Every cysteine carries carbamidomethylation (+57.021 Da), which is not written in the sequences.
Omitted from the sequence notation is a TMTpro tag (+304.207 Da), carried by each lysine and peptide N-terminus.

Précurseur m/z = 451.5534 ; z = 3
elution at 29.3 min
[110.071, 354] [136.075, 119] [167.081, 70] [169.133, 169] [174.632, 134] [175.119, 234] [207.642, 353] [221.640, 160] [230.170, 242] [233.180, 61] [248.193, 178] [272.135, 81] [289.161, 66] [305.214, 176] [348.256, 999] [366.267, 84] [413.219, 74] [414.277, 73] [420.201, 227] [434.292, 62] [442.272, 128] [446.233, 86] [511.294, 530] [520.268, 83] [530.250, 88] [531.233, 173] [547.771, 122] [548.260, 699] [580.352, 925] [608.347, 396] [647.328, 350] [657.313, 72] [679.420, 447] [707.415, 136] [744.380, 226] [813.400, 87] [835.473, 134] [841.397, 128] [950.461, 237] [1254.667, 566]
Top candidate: HS[+79.9663]PVQMNR, 99%
Intensity explained: 45%
Backbone bonds with an ion: 7 of 7
Source protein: F-BAR domain only protein 2 (Fcho2, D3ZYR1)
Protein positions: 393-400
Organism: Rattus norvegicus
Order taken from the database: none
Interpreted peaks: 110.07 [H immonium], 175.12 [y_1], 221.64 [b_1++], 272.14 [y_2-NH3], 289.16 [y_2], 305.21 [intact tag], 414.28 [a_1], 420.20 [y_3], 442.27 [b_1], 511.29 [b_2-H3PO4], 530.25 [y_4-H2O], 531.23 [y_4-NH3], 548.26 [y_4], 608.35 [b_3-H3PO4], 647.33 [y_5], 707.42 [b_4-H3PO4], 744.38 [y_6], 813.40 [y_7-H3PO4], 835.47 [b_5-H3PO4]

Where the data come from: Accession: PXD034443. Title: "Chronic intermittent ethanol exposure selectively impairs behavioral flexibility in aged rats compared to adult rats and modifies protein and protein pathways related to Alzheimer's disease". Source species: Rattus norvegicus. The sample: material: hippocampus; time: aged (70 weeks old at start); extract: phosphopeptide enrichment; tmt mix: ethanol gavage and water gavage rats; fraction: 5. Cleavage enzyme: trypsin. Run on Q Exactive HF.